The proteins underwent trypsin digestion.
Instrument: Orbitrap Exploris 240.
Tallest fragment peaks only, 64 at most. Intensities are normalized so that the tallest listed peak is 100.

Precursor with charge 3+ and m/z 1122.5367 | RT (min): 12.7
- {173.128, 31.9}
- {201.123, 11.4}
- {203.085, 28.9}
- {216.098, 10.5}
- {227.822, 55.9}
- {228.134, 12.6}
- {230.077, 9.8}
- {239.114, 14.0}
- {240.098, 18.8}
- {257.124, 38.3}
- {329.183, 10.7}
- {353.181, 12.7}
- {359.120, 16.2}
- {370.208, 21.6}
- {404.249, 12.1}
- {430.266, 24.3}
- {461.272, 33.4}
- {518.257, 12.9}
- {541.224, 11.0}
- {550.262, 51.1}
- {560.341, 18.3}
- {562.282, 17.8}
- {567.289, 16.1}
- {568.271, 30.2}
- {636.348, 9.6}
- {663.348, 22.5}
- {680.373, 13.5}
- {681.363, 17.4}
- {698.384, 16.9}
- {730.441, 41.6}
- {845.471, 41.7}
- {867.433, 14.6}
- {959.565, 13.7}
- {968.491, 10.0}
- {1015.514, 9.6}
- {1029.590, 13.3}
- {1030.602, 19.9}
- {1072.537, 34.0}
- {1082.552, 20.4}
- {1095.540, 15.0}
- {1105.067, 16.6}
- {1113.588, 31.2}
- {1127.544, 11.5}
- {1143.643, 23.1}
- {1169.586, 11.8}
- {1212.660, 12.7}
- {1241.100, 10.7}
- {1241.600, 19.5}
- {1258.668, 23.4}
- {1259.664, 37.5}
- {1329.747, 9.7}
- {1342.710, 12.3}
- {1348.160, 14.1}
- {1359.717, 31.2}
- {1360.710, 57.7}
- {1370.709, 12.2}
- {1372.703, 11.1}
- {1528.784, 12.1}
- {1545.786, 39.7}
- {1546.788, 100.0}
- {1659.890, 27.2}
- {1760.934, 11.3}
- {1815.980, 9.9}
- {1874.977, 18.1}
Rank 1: SINDELNVVEGM[+15.9949]QFDRGYLSPYFITNAEK - 60%
Neutral mass: 3364.588 Da
Fragment ions:
a2	173.128
b2	201.123
y3-H2O	329.183
b5-H2O	541.224
y5	562.282
y9	1082.552
b10-H2O	1095.540
y10	1169.586
y21^2	1241.100
y21^2+i	1241.600
Probably co-isolated: QQLNTIWTDNAIDGLVGTGVK, charge 2, m/z 1122.09; its peaks: b2 257.124, b3 370.208, y4 404.249, y5 461.272, y6 560.341, b6 698.384, y8 730.441, y9 845.471, y11 1029.590, y12 1143.643, y13 1258.668, y14 1359.717, y15 1545.786